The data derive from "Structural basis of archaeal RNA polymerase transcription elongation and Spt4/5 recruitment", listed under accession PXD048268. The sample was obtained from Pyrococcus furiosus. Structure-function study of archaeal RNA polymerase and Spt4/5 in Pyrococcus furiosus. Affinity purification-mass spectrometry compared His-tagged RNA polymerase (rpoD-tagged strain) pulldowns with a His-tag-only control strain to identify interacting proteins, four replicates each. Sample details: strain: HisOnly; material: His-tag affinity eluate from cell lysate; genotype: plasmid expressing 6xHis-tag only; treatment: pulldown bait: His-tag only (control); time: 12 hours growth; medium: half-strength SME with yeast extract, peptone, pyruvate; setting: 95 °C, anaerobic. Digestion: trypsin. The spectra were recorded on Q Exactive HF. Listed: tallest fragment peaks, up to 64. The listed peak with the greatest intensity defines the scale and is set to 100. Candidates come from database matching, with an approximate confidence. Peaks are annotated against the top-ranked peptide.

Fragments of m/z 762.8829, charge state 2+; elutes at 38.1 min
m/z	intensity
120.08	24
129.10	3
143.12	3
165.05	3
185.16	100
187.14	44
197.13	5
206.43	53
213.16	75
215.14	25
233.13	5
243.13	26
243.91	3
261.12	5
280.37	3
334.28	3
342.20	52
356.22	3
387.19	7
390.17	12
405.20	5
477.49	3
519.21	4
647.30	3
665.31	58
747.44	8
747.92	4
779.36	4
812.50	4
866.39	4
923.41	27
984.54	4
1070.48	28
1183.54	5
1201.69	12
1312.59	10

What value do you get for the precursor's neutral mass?
Neutral mass = 2 × (m/z − 1.00728) = 1523.751 Da.

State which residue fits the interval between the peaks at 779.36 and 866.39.
Here the gap is 87.03, a match for serine (S) with its residue mass of 87.03.

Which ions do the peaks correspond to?
405.20 y3, 665.31 y5, 779.36 y6, 866.39 y7, 923.41 y8, 1070.48 y9, 1312.59 y11, 213.16 b2, 342.20 b3, 129.10 y1-H2O, 387.19 y3-H2O, 647.30 y5-H2O, 185.16 a2, 215.14 int(IE-CO), 243.13 int(IE), 261.12 int(PY), 356.22 int(IEI), 390.17 int(PYE), 519.21 int(PYEE), 120.08 Imm-F

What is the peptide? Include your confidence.
VIEIFGSNPYEEK [confident]